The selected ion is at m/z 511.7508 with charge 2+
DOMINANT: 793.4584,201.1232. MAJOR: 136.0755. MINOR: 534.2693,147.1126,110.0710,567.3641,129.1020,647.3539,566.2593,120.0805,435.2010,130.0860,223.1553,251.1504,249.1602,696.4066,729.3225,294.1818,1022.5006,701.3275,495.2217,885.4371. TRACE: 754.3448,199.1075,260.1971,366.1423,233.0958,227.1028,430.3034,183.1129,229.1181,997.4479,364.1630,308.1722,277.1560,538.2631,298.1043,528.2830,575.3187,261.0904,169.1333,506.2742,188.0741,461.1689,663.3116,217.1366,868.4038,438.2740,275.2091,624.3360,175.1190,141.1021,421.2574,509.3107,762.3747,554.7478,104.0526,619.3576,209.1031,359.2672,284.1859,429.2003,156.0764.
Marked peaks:
- 110.0710: imm(H)
- 120.0805: imm(F)
- 129.1020: y1-H2O
- 130.0860: y1-NH3
- 136.0755: imm(Y)
- 147.1126: y1
- 223.1553: a2
- 251.1504: b2
- 277.1560: y2-NH3
- 294.1818: y2
- 429.2003: internal-LT(fo)DA
- 495.2217: b4
- 528.2830: y4
- 538.2631: a5
- 566.2593: b5
- 701.3275: a6
- 729.3225: b6
- 754.3448: y6-H2O
- 868.4038: y7-NH3
- 885.4371: y7
- 1022.5006: prec
Leading candidate: HLT(fo)DAYFK
Estimated probability: 90%
Explained intensity: 37%; Bond coverage: 6 of 7; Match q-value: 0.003; Source protein: Large ribosomal subunit protein eL6 (Rpl6, P47911); Location: 219-226; Taxon: Mus musculus; Measured neutral mass: 1021.487 Da; Order not fixed by the main ion series: T3-D4

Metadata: Organism: Mus musculus. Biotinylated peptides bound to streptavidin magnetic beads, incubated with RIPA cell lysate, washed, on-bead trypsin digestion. Conditions of this sample: strain: EGFP-SSC cell line; material: spermatogonial stem cell lysate; treatment: H3K9me2 peptide bait; time: 48 h differentiation co-culture; extract: biotin-streptavidin peptide pull-down, on-bead digest. The digest was prepared with trypsin. Spectra were acquired on Orbitrap Fusion Lumos. Note that fragments of known charge are reported as if singly charged.